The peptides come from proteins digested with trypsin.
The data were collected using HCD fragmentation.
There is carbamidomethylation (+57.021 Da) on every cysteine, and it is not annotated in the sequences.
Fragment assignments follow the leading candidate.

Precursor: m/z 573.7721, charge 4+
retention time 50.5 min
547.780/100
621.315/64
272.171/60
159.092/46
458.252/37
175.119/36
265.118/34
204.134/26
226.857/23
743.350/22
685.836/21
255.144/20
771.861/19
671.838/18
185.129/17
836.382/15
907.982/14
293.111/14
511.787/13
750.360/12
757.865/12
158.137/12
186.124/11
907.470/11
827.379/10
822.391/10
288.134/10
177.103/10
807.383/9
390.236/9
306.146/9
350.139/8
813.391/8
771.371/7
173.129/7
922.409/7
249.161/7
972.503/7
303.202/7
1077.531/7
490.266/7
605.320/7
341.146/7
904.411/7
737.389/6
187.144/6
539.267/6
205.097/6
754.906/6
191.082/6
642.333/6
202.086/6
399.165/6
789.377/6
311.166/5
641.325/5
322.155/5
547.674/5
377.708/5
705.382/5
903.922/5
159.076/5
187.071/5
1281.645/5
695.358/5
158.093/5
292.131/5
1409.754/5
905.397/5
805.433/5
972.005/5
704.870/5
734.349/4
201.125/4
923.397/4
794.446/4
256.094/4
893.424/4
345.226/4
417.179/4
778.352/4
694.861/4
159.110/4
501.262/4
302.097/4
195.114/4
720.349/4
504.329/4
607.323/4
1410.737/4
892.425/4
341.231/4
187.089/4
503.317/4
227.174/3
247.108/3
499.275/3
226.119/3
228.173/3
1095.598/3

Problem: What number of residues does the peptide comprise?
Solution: The peptide has 18 residues.

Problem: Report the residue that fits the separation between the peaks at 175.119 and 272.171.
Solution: The gap amounts to 97.052; the matching residue is proline (P) at residue mass 97.053.

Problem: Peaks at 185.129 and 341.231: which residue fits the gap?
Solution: Taking the difference yields 156.102, in agreement with arginine (R), residue mass 156.101.

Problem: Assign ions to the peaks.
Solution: y1 +R (175.119), y2 +P (272.171), y3 +W (458.252), y4 +Y (621.315), y5 +E (750.360), y6 +G (807.383), y7 +N[+0.9840] (922.409), b2 +AI (185.129), b3 +R (341.231), b4 +C (501.262), b6++ +PR (377.708), b8++ +PQ (490.266), b9++ +D (547.780), b11++ +FE (685.836), b12++ +N[+0.9840] (743.350), b13++ +G (771.861), b14++ +E (836.382), y1-NH3 (158.093), y2-NH3 (255.144), y6-H2O (789.377), b6-NH3 (737.389), b9-NH3 (1077.531), b9-NH3++ (539.267), b12-H2O++ (734.349), b14-H2O++ (827.379), internal GE-CO (159.076), internal GE (187.071), internal PQ (226.119), internal EY-CO (265.118), internal EY (293.111), internal EN[+0.9840]G (302.097), internal PQD (341.146), imm(W) (159.092)

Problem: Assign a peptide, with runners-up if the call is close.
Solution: AIRCPRPQDFEN[+0.9840]GEYWPR, 0.99

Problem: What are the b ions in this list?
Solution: b2, b3, b4, b6, b8, b9, b11, b12, b13 and b14.

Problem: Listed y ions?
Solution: y1, y2, y3, y4, y5, y6 and y7.

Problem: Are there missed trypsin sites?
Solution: n = 1; after R3.